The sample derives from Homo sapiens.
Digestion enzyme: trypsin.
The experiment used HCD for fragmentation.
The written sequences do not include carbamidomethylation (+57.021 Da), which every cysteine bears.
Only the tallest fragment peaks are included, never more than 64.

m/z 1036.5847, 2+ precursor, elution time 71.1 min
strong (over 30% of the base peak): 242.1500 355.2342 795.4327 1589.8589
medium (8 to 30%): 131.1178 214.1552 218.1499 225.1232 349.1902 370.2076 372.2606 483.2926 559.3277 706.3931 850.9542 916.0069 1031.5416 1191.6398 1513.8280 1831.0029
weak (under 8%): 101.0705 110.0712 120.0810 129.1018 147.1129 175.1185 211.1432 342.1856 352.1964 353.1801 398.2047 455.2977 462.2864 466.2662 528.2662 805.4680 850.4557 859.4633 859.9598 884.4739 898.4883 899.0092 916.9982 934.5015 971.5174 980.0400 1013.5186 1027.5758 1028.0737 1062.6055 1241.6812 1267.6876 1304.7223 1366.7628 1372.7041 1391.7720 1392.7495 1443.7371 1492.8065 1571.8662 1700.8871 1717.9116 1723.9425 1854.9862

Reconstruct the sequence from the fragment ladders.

The precursor at m/z 1036.5847, charge 2+, has a neutral mass of 2071.155 Da.

With water plus a proton (19.018) as the starting point, the y ladder from the C-terminus reads:
y1 147.1129: +128.0951 = K
y2 218.1499: +71.0370 = A
y3 349.1902: +131.0403 = M
y5 559.3277: +210.1375 = a gap (could be L/I + P, in either order)
y6 706.3931: +147.0654 = F
y7 805.4680: +99.0749 = V
y8 934.5015: +129.0335 = E
y9 1062.6055: +128.1040 = K
y10 1191.6398: +129.0343 = E
y11 1304.7223: +113.0825 = L/I
y12 1391.7720: +87.0497 = S
y13 1492.8065: +101.0345 = T
y14 1589.8589: +97.0524 = P
y15 1717.9116: +128.0527 = Q
y16 1831.0029: +113.0913 = L/I
Going from the last y ion to the whole peptide (MH+): 241.16 = a gap (could be K + L/I, or L/I + Q, in either order)

b ions, from the N-terminus, starting at a proton (1.007):
b2 242.1500: +241.1427 = a gap (could be L/I + Q, in either order)
b3 355.2342: +113.0842 = L/I
b4 483.2926: +128.0584 = Q
b ion 1267.6876: +784.3950 = an unassigned stretch
b ion 1366.7628: +99.0752 = V
b ion 1513.8280: +147.0652 = F
b ion 1854.9862: +341.1582 = an unassigned stretch
From: last b ion; to: whole peptide (MH+ - H2O); difference: 199.17 = an unassigned stretch

The steps fix <241.1427>LQPTSLEKEVF<210.1375>MAK, where a mass stands for residues that they leave open. Mass does not tell L from I, so L stands for either.

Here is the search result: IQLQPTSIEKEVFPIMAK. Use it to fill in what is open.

Gap 241.1427 -> IQ (241.143)
Gap 210.1375 -> PI (210.137)
Peptide mass: 2071.139 Da (calculated).

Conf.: high, 90%
Annotated peaks: y1 147.1129; y2 218.1499; y3 349.1902; y5 559.3277; y6 706.3931; y7 805.4680; y8 934.5015; y9 1062.6055; y10 1191.6398; y11 1304.7223; y12 1391.7720; y13 1492.8065; y14 1589.8589; y14 2+ 795.4327; y15 1717.9116; y15 2+ 859.4633; y16 1831.0029; y16 2+ 916.0069; y17 2+ 980.0400; b2 242.1500; b3 355.2342; b4 483.2926; b11 1267.6876; b12 1366.7628; b13 1513.8280; b16 1854.9862; y1-H2O 129.1018; y14-H2O 1571.8662; y15-NH3 1700.8871; y15-H2O 2+ 850.4557; y15-NH3 2+ 850.9542; y17-NH3 2+ 971.5174; b2-NH3 225.1232; b4-NH3 466.2662; a2 214.1552; a4 455.2977; prec-H2O 2+ 1027.5758; prec-NH3 2+ 1028.0737; internal PI 211.1432; internal PIM 342.1856; internal QLQ 370.2076; internal PTSIE 528.2662; imm(Q) 101.0705; imm(F) 120.0810; y15 2+ M+1 859.9598